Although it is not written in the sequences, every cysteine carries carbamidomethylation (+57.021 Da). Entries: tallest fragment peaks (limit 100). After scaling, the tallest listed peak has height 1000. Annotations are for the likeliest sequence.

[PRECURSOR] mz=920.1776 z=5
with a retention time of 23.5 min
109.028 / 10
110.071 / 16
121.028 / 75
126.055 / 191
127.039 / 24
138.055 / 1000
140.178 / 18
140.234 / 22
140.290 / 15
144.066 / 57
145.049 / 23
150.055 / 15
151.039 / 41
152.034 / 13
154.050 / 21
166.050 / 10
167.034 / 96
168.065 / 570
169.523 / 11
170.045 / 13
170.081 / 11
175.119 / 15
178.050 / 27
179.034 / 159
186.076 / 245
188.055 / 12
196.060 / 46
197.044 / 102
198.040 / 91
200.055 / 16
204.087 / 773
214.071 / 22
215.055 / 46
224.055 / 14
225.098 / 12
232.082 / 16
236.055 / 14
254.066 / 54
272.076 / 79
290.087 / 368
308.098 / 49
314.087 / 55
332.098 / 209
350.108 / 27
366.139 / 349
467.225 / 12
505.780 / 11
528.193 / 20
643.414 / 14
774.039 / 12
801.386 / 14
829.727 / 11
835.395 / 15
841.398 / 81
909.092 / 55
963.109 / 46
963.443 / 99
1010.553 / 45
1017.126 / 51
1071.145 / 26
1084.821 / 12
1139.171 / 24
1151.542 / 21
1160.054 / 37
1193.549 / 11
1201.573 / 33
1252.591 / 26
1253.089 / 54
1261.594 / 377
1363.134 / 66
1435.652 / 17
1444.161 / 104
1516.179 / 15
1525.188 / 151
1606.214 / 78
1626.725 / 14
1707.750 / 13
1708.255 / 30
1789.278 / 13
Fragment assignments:
110.071 → imm H
138.055 → HexNAc fragment oxonium
144.066 → HexNAc fragment oxonium
168.065 → HexNAc-2H2O oxonium
175.119 → y1
186.076 → HexNAc-H2O oxonium
204.087 → HexNAc oxonium
225.098 → b2
290.087 → NeuGc-H2O oxonium
308.098 → NeuGc oxonium
366.139 → HexHexNAc oxonium
467.225 → b4
505.780 → y8^2
528.193 → Hex2HexNAc oxonium
841.398 → Y1^3
909.092 → Y2^3
963.109 → Y3^3
963.443 → Y3^3 M+1
1010.553 → y8
1017.126 → Y4^3
1071.145 → Y5^3
1160.054 → Y0^2
1261.594 → Y1^2
1363.134 → Y2^2
1444.161 → Y3^2
1525.188 → Y4^2
1606.214 → Y5^2
Matches:
- HSIEHFNN(HexNAc5Hex4NeuGc2)NTDHSHLFTLR, good
Mods: an N-glycan of composition HexNAc5Hex4NeuGc2 on N8; Mass error: -6.8 ppm; Matched intensity: 71%; Backbone bonds with an ion: 4 of 18; Protein match: Kininogen-1 (Kng1, O08677); Organism: Mus musculus; Residues whose order the peaks leave open: H1-S2, I3-E4, H5-D11, H12-L18

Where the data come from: The sample was prepared from Mus musculus. Experimental condition: material: blood plasma. Peptides were produced with trypsin as the protease. Peptide fragmentation: HCD.